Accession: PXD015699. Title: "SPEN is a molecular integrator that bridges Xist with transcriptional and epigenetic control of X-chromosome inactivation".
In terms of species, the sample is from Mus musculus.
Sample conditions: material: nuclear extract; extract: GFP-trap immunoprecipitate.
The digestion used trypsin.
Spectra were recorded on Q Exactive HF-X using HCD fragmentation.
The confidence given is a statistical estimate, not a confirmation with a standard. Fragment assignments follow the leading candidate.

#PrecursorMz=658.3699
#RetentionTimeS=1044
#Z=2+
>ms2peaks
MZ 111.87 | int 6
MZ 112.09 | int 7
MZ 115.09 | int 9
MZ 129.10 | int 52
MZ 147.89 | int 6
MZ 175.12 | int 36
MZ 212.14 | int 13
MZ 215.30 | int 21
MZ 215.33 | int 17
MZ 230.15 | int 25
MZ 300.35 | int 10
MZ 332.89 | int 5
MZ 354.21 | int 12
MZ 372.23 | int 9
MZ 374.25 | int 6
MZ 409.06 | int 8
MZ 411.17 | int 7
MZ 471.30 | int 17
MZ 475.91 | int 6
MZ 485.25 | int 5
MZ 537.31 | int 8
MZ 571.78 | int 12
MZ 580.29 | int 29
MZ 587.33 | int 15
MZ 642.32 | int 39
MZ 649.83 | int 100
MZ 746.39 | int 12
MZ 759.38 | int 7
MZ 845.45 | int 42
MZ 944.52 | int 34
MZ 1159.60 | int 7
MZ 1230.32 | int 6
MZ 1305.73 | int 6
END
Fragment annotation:
175.12: y1
374.25: y3
746.39: y6
845.45: y7
944.52: y8
587.33: y10++
372.23: b4
471.30: b5
354.21: b4-H2O
115.09: a2
112.09: Imm-R-NH3
Top candidate: AATKVVENEKAR, 0.99
PTMs: none | Calculated monoisotopic mass: 1314.7256 Da | Explained intensity: 33% | Cleavages seen: 6 of 11 | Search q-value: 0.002 | Order not fixed by the main ion series: T3-K4, E7-E9, K10-A11